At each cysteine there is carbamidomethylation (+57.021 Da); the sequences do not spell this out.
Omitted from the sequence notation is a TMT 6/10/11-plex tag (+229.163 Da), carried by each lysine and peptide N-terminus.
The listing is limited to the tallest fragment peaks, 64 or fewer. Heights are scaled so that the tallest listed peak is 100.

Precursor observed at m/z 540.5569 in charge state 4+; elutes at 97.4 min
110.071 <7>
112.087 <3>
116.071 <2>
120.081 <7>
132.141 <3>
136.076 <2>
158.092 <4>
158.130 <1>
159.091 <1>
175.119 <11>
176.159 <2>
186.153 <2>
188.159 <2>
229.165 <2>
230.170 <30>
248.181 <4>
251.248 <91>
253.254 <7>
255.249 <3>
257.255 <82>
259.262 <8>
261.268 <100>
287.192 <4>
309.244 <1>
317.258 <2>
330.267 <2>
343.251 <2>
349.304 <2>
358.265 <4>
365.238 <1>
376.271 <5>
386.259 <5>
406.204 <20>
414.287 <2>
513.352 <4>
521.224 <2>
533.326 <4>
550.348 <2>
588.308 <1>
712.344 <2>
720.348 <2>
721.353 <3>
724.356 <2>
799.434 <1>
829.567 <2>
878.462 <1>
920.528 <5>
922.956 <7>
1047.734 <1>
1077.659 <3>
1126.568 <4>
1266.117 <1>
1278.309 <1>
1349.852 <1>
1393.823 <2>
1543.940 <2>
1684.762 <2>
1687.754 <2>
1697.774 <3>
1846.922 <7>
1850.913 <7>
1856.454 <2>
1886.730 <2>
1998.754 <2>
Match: GVFKEFDKDSSGR
ID confidence: fairly high
Elemental formula: C88[13C]12H158N21[15N]3O28
Theoretical neutral mass: 2158.1991 Da
Explained intensity: 18%
Bonds covered: 5 of 12
Protein match: non-specific serine/threonine protein kinase (MGAL_10B068449, A0A8B6CMY8)
Protein's organism: Mytilus galloprovincialis
Peak annotations: 230.17 (whole tag), 406.20 (y4), 175.12 (y1), 120.08 (F immonium), 386.26 (b2), 158.09 (y1-NH3), 533.33 (b3), 287.19 (b1), 358.27 (a2), 112.09 (R-NH3 immonium)

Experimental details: The biological source of the sample is Mytilus galloprovincialis. Sample conditions: run type: fraction series; material: gills; mixed conditions: control, solvent control (acetone) and TDCPP 10 µg/L at 7 and 28 days; extract: high pH reversed-phase peptide fraction; fraction: fraction 6. The peptides result from digestion with trypsin. MS used: LTQ Orbitrap Elite.